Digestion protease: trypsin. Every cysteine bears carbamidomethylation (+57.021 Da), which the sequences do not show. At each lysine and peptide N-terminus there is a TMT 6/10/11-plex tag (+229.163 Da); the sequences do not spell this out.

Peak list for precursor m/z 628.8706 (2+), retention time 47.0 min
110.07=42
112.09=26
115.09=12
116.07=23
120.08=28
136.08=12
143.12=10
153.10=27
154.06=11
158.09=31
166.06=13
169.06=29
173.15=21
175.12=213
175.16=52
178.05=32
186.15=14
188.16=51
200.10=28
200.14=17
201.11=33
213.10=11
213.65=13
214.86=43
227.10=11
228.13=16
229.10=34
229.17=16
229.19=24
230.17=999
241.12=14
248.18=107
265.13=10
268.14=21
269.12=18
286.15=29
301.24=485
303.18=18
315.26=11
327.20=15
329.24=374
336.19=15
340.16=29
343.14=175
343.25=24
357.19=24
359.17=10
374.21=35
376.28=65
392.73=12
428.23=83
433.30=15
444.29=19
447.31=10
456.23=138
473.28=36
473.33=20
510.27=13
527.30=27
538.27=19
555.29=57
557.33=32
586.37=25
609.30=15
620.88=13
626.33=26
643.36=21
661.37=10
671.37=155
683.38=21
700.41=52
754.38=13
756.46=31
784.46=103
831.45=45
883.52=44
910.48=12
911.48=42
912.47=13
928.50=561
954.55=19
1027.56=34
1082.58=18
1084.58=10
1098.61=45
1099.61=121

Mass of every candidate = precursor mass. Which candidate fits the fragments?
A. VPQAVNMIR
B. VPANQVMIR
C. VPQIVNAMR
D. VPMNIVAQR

Which one? D, VPMNIVAQR. For the b and y ions, the match counts are 4 for A, 4 for B, 4 for C and 14 for D.

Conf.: 99%
Peak annotations:
  175.12 y1
  303.18 y2
  374.21 y3
  473.28 y4
  586.37 y5
  700.41 y6
  831.45 y7
  928.50 y8
  329.24 b1
  557.33 b3
  671.37 b4
  784.46 b5
  883.52 b6
  954.55 b7
  158.09 y1-NH3
  286.15 y2-NH3
  357.19 y3-NH3
  683.38 y6-NH3
  911.48 y8-NH3
  301.24 a1
  756.46 a5
  200.10 internal AQ
  200.14 internal NI-CO
  201.11 internal PM-CO
  228.13 internal NI
  229.10 internal PM
  327.20 internal NIV
  343.14 internal PMN
  359.17 internal MNI
  456.23 internal PMNI
  555.29 internal PMNIV
  626.33 internal PMNIVA
  112.09 R-NH3 immonium
  230.17 cleaved tag